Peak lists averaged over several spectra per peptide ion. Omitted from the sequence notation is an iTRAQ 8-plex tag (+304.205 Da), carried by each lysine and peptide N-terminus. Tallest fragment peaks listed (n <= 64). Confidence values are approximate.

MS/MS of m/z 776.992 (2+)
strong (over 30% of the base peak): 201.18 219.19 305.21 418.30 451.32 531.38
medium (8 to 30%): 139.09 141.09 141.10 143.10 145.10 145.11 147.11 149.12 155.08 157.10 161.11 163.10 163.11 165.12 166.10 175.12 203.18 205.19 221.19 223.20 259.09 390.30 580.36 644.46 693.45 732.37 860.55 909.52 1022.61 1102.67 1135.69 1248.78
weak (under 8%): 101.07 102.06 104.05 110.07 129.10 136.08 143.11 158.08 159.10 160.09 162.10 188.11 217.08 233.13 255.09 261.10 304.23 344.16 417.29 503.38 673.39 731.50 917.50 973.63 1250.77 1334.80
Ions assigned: 451.32 [y(1)+]; 580.36 [y(2)+]; 693.45 [y(3)+]; 909.52 [y(5)+]; 1022.61 [y(6)+]; 1135.69 [y(7)+]; 418.30 [b(1)+]; 531.38 [b(2)+]; 644.46 [b(3)+]; 731.50 [b(4)+]; 860.55 [b(5)+]; 973.63 [b(6)+]; 1102.67 [b(7)+]; 390.30 [a(1)+]; 503.38 [a(2)+]; 102.06 [imm. E]; 305.21 [whole tag]
Call: IIISELEK, high, 99%
Modifications: only the fixed ones
Formula: C57[13C]14H125N15[15N]2O20
Explained intensity: 38%
Bond coverage: 7 of 7
From protein: GTPase ObgE/CgtA (obgE, P42641)
Protein positions: 261-268
Order not fixed by the main ion series: none

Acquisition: The material is from Escherichia coli. Precursors were fragmented using HCD.